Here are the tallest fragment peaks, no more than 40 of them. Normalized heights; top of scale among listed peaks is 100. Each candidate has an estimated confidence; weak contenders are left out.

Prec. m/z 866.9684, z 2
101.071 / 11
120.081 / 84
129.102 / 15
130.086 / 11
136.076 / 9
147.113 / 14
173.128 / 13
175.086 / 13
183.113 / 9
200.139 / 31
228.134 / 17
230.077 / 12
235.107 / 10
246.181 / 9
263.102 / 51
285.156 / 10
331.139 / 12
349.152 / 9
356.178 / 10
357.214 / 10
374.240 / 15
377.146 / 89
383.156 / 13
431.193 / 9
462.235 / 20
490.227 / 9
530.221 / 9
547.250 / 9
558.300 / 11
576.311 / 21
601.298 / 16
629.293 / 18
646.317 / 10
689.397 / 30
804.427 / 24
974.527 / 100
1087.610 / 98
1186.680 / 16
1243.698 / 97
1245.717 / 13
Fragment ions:
m/z 147.113: y1
m/z 246.181: y2
m/z 374.240: y3
m/z 576.311: y4
m/z 689.397: y5
m/z 804.427: y6
m/z 974.527: y8
m/z 1087.610: y9
m/z 1186.680: y10
m/z 1243.698: y11
m/z 263.102: b2
m/z 377.146: b3
m/z 490.227: b4
m/z 547.250: b5
m/z 646.317: b6
m/z 129.102: y1-H2O
m/z 130.086: y1-NH3
m/z 357.214: y3-NH3
m/z 558.300: y4-H2O
m/z 530.221: b5-NH3
m/z 629.293: b6-NH3
m/z 235.107: a2
m/z 349.152: a3
m/z 462.235: a4
m/z 200.139: int NI-CO
m/z 228.134: int NI
m/z 230.077: int DN
m/z 285.156: int NIG
m/z 331.139: int W[Oxidation]Q
m/z 431.193: int DLW[Oxidation]
m/z 101.071: imm Q
m/z 120.081: imm F
Assignment: FDNIGVLGLDLW[Oxidation]QVK
Match confidence: probable, 90%
Chemical formula: C81H125N19O23; Error: +1.5 ppm; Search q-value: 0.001; From protein: Calreticulin (calr3b, A0A0R4IL29); Residues: 309-323; Protein's organism: Danio rerio; Measured neutral mass: 1731.922 Da

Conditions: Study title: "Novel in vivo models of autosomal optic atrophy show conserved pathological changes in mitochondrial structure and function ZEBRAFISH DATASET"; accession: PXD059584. In terms of species, the sample is from Danio rerio. Recorded for this sample: material: larval heads. The protein sample was treated with trypsin for digestion. Spectra were acquired on Q Exactive. Peaks come from MaxQuant's processed lists, in which most multiply charged fragments are given as 1+.